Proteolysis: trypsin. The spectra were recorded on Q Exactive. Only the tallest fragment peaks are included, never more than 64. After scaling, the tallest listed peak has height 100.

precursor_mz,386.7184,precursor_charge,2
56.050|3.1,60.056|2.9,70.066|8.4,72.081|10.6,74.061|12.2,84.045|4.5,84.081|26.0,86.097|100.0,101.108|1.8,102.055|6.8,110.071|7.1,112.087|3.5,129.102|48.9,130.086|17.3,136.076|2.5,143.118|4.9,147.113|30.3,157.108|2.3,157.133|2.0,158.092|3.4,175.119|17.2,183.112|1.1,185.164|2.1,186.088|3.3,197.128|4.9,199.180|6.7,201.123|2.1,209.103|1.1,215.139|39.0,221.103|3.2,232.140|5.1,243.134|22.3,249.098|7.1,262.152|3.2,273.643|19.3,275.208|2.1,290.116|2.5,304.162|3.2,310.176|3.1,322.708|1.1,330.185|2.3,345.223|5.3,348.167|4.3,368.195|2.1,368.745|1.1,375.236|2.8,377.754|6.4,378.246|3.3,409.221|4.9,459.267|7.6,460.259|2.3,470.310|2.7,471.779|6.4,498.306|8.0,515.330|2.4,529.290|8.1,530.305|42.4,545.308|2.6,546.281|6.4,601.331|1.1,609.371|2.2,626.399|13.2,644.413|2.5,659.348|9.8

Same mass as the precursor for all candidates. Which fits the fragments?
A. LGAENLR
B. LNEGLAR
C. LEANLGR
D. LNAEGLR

C

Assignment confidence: 99%
Fragment assignments: Imm-E-H2O = 84.05, Imm-L/I = 86.10, Imm-E = 102.06, Imm-R-NH3 = 112.09, y1-H2O = 157.11, y1-NH3 = 158.09, y1 = 175.12, AN internal = 186.09, a2 = 215.14, y2 = 232.14, b2 = 243.13, y3 = 345.22, y4 = 459.27, y5 = 530.31, y6 = 659.35